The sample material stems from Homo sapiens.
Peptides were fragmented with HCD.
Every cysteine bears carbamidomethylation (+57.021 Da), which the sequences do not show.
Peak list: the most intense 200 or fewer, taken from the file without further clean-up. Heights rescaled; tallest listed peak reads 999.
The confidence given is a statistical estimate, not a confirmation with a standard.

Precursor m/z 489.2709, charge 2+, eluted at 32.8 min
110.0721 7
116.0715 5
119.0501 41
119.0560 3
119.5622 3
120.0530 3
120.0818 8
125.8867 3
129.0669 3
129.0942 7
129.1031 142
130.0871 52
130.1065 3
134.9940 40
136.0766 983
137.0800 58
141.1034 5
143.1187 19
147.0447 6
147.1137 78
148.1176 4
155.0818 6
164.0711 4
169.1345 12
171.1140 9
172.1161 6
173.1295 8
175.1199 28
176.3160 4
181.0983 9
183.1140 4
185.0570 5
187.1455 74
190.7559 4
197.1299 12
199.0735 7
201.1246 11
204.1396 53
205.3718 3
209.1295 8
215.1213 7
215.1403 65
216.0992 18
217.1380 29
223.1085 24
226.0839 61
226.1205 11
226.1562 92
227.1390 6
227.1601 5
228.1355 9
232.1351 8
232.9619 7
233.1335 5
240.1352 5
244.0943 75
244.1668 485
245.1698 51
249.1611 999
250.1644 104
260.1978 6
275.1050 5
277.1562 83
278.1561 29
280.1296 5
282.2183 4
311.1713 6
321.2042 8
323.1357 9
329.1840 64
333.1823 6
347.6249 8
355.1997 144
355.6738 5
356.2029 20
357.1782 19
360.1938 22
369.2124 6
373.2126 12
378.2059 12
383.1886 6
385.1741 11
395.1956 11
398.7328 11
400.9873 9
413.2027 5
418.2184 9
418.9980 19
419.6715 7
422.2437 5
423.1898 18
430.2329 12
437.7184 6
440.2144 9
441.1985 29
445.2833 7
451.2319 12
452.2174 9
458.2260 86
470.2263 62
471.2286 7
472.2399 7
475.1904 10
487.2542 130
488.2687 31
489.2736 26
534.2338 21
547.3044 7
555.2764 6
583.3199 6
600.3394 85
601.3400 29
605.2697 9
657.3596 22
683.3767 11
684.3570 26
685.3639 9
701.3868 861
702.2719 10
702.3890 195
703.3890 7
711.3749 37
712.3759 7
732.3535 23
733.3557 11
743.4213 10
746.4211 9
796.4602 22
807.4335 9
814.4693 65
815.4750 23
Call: YITLNEPK, 0.99
Modified residues: none | Molecular formula: C45H72N10O14 | Monoisotopic mass: 976.5229 Da | Precursor error: +4.4 ppm | Share of listed intensity explained: 85% | From protein: Pseudouridylate synthase TRUB1 (TRUB1, Q8WWH5) | Residues whose order the peaks leave open: none
Annotation: y1-18 129.1031, y1-17 130.0871, y1-18 M+1 130.1065, imm(Y) 136.0766, imm(Y) M+1 137.0800, y1 147.1137, y1 M+1 148.1176, internal IT-28 187.1455, internal IT-18 197.1299, internal IT 215.1403, internal NE-28 216.0992, internal NE-18 226.0839, y2-18 226.1562, y2-17 227.1390, y2-18 M+1 227.1601, internal LN 228.1355, internal NE 244.0943, y2 244.1668, y2 M+1 245.1698, a2 249.1611, a2 M+1 250.1644, b2 277.1562, internal TLN-18 311.1713, internal TLN 329.1840, y3-18 355.1997, y3-18 M+1 356.2029, internal LNE 357.1782, b3-18 360.1938, y3 373.2126, b3 378.2059, y7-18^2 398.7328, internal TLNE 458.2260, y4-17 470.2263, y4-17 M+1 471.2286, y4 487.2542, prec^2 489.2736, y5 600.3394, y5 M+1 601.3400, y6-18 683.3767, y6-17 684.3570, y6-17 M+1 685.3639, y6 701.3868, y6 M+1 702.3890, y6 M+2 703.3890, y7-18 796.4602, y7 814.4693, y7 M+1 815.4750